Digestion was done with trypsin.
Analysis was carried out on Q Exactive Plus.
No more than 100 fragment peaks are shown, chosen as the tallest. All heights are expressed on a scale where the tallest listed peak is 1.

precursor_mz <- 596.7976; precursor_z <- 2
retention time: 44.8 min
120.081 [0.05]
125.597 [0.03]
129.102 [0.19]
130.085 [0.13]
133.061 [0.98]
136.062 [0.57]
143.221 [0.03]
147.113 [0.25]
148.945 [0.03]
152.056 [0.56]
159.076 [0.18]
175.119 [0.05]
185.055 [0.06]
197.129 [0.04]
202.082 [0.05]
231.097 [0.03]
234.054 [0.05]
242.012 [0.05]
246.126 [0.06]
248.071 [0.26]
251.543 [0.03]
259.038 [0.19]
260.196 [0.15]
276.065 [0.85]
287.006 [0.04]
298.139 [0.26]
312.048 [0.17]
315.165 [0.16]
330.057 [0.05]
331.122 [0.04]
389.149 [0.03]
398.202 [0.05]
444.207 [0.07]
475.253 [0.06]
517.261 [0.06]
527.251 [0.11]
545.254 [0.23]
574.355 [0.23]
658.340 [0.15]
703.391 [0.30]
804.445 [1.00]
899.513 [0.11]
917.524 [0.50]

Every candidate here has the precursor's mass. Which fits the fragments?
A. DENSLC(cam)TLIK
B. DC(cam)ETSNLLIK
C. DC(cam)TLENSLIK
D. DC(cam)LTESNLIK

D fits best.

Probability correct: 99%
Fragment matches: 129.102 -> y1-18; 130.085 -> y1-17; 147.113 -> y1; 202.082 -> internal-SN; 231.097 -> internal-TE; 248.071 -> a2; 260.196 -> y2; 276.065 -> b2; 315.165 -> internal-SNL; 331.122 -> internal-ESN; 389.149 -> b3; 444.207 -> internal-ESNL; 574.355 -> y5; 703.391 -> y6; 804.445 -> y7; 899.513 -> y8-18; 917.524 -> y8